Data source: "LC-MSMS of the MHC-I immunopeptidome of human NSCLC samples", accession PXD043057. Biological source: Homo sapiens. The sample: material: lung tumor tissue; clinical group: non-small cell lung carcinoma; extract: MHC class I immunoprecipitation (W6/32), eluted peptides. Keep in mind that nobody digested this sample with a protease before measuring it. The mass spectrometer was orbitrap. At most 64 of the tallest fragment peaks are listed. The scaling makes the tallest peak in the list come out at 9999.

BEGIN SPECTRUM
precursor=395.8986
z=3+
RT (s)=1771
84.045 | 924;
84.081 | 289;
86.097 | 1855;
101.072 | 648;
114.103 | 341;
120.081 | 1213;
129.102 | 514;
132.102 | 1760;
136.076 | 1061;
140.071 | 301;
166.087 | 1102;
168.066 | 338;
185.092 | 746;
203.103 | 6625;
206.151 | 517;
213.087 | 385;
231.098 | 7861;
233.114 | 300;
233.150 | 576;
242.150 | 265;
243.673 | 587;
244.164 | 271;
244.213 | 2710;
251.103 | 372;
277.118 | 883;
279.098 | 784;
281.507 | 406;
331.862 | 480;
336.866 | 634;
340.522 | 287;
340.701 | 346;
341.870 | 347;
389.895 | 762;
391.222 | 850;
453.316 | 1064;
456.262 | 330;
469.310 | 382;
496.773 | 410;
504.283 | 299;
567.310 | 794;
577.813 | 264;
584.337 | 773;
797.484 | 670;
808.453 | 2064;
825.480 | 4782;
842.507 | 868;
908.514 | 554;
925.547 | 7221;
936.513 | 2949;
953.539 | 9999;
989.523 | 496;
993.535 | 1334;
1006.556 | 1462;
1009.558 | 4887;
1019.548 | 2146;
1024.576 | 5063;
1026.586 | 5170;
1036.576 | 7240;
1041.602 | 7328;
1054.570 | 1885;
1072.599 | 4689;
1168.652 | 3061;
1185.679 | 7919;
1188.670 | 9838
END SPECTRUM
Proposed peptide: RRRDIQQTL, 99%
Mods: none
Elemental formula: C48H88N20O15
Monoisotopic mass: 1184.6738 Da
Intensity explained: 39%
Bonds covered: 5 of 8
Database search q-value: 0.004
Protein: Exportin-5 (XPO5, Q9HAV4)
Measured neutral mass: 1184.674 Da
Order not shown by the fragments: I5-Q6
Fragment annotation: y1 (132.102), y2 (233.150), b3 (469.310), b4 (584.337), b6 (825.480), b7 (953.539), b4-NH3 (567.310), b5-NH3^2+ (340.701), b6-NH3 (808.453), b7-NH3 (936.513), b8-H2O (1036.576), a6 (797.484), a7 (925.547), precursor-H2O^3+ (389.895), precursor (1185.679), immonium Q-NH3 (84.045), immonium L/I (86.097), immonium Q (101.072)